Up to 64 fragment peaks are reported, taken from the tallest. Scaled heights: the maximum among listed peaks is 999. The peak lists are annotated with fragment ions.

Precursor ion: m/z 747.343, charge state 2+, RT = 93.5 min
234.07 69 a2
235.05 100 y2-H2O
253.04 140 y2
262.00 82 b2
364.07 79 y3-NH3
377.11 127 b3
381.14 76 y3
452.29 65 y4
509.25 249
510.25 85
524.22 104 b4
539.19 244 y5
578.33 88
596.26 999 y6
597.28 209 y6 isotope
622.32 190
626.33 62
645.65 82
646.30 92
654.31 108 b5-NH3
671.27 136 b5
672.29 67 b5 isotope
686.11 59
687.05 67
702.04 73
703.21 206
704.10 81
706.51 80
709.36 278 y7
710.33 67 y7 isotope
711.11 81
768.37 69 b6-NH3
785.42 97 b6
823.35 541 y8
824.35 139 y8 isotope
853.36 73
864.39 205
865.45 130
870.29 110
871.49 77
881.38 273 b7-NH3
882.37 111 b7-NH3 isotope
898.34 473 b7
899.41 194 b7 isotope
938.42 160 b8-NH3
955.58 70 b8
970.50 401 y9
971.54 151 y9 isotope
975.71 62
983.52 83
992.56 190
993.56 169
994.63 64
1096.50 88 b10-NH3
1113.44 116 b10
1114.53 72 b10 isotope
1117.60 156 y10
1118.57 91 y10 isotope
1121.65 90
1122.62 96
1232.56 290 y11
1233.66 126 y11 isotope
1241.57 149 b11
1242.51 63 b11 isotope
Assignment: NFDFFNIGSAQPH
Probability correct: 99%
Formula: C69H92N18O20
Bonds covered: 10 of 12
Source protein: Solute-binding protein family 5 domain-containing protein (mhp164, Q601N8)
Residues: 681-693
Measured neutral mass: 1492.671 Da
Termini: one end was not made by the enzyme

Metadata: The study covers Mesomycoplasma hyopneumoniae 232 and Mycoplasma feriruminatoris. Whole-proteome label-free shotgun comparison of a slow-growing mycoplasma (M. hyopneumoniae) and a fast-growing one (M. feriruminatoris) to study proteome features linked to growth rate. Cells of each species were grown in their own medium, lysed with urea or SDS buffer, with two biological replicates per condition and species. Recorded for this sample: strain: 232; material: cells; medium: Hayflick medium without glucose with 0.5% sodium pyruvate; time: 48 h growth. Digestion protease: trypsin. Fragmentation was carried out by CID, with LTQ Orbitrap Velos as the instrument. Fragment m/z values are accurate only to about 0.5.